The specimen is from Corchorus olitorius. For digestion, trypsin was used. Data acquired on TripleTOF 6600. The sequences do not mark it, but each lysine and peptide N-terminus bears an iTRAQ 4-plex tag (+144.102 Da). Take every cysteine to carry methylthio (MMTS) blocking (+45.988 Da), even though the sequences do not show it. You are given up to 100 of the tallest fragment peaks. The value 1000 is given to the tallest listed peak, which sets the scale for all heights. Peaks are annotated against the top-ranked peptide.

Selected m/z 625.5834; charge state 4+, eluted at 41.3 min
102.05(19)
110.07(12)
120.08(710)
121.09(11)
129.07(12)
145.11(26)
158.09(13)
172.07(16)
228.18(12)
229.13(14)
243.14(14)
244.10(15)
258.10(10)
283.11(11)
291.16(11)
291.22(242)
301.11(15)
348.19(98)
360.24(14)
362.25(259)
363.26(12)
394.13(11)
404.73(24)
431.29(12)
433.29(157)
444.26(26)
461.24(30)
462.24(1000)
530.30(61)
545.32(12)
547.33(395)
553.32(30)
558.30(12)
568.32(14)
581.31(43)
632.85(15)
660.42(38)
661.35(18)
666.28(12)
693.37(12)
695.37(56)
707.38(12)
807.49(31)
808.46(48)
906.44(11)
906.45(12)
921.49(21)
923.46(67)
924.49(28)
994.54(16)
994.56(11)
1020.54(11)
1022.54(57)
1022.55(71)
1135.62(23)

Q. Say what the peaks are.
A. 291.22 (y1 +K); 362.25 (y2 +A); 433.29 (y3 +A); 547.33 (y4 +N); 660.42 (y5 +I); 807.49 (y6 +F); 444.26 (b3 +LGE); 581.31 (b4 +H); 291.16 (b4 2+); 695.37 (b5 +N); 808.46 (b6 +I); 404.73 (b6 2+); 923.46 (b7 +D); 462.24 (b7 2+); 1022.54 (b8 +V); 1135.62 (b9 +L); 568.32 (b9 2+); 632.85 (b10 2+ +E); 661.35 (b11 2+ +G); 530.30 (y4-NH3); 906.45 (b7-NH3); 553.32 (a4); 994.54 (a8); 172.07 (internal-GN); 301.11 (internal-EGN); 102.05 (immonium E); 110.07 (immonium H); 120.08 (immonium F); 145.11 (intact tag)

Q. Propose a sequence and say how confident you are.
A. {"LGEHNIDVLEGNEQFINAAK": 0.99}